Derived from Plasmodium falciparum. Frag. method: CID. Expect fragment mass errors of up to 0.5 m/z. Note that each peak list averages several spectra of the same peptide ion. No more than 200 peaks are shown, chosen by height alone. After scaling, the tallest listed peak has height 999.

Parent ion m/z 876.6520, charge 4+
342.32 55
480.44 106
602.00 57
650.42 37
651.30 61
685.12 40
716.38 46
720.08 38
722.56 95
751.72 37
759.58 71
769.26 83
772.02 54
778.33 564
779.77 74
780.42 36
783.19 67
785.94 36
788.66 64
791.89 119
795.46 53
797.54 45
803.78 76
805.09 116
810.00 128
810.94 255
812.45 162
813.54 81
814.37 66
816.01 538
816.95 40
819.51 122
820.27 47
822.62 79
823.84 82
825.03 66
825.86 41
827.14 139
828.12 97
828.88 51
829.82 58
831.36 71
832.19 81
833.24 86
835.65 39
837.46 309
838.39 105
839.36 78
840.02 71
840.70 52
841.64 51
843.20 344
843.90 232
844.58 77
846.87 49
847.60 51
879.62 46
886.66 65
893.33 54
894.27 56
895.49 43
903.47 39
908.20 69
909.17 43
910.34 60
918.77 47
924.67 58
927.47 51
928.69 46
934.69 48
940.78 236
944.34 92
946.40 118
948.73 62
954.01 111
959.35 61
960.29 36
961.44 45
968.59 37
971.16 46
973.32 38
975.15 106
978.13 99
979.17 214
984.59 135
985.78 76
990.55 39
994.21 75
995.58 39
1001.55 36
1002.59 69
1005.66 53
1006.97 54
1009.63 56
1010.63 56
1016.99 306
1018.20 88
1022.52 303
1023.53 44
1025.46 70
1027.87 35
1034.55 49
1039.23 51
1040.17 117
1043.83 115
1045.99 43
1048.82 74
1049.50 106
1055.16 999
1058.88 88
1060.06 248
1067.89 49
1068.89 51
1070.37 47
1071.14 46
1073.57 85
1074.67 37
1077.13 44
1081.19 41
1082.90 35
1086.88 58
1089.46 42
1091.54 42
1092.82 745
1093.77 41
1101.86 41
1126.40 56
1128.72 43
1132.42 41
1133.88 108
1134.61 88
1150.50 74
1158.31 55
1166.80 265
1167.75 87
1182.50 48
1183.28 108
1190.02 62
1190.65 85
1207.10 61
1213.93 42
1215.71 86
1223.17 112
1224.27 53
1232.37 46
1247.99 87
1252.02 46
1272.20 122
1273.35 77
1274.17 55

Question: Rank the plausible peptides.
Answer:
1. NNLNNDYILGS(ph)QEYINDLKNEFPTHTNSR, probability 95%

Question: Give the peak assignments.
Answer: 1055.16 = y26+++, 1092.82 = y27+++, 778.33 = y20-H3PO4+++ or b13++, 816.01 = y21-H3PO4+++, 1016.99 = y25+++, 1166.80 = y20-H3PO4++, 810.94 = b14-H3PO4++ or y20+++, 940.78 = y23+++, 812.45 = y7+, 1272.20 = y21++, 791.89 = y19+++, 1223.17 = y21-H3PO4++, 975.15 = y16++, 480.44 = y8++, 722.56 = y12++, 944.34 = b8-NH3+, 1215.71 = y20++, 813.54 = y7+ isotope, 342.32 = b3+, 961.44 = b8+

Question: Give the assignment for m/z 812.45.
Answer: mz=812.45; ion=y7+; description=the last 7 residues (PTHTNSR), charge 1+

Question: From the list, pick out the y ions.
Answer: y7, y8, y12, y16, y19, y20, y21, y23, y25, y26 and y27.